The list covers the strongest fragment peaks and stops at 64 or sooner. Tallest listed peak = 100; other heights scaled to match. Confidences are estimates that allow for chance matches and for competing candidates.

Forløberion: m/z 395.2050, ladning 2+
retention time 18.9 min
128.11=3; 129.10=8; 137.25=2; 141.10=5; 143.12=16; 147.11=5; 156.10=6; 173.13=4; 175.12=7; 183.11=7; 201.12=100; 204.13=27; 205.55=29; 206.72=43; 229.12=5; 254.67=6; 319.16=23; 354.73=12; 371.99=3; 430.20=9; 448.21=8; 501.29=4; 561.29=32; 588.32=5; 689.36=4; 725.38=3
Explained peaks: 129.10 (y1-H2O+); 147.11 (y1+); 201.12 (a2+); 204.13 (y2+); 229.12 (b2+); 430.20 (y4-H2O+); 448.21 (y4+); 561.29 (y5+)
Leading candidate: DILEDGK
Match confidence: almost certain, 98%
Not ruled out: none close
Modifications: none
Chemical formula: C33H56N8O14
Error: +4.9 ppm
Matched intensity: 52%
Backbone bonds with an ion: 4 of 6
Stretches of unproven order: D1-I2, E4-D5

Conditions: Sample organism: Pyrococcus furiosus. Sample details: material: His-tag affinity eluate from cell lysate; genotype: His-tagged rpoD (RNA polymerase subunit D); treatment: pulldown bait: His-tagged RNA polymerase; time: 12 hours growth; medium: half-strength SME with yeast extract, peptone, pyruvate; setting: 95 °C, anaerobic. The digest was prepared with trypsin. Acquisition was done on Q Exactive HF.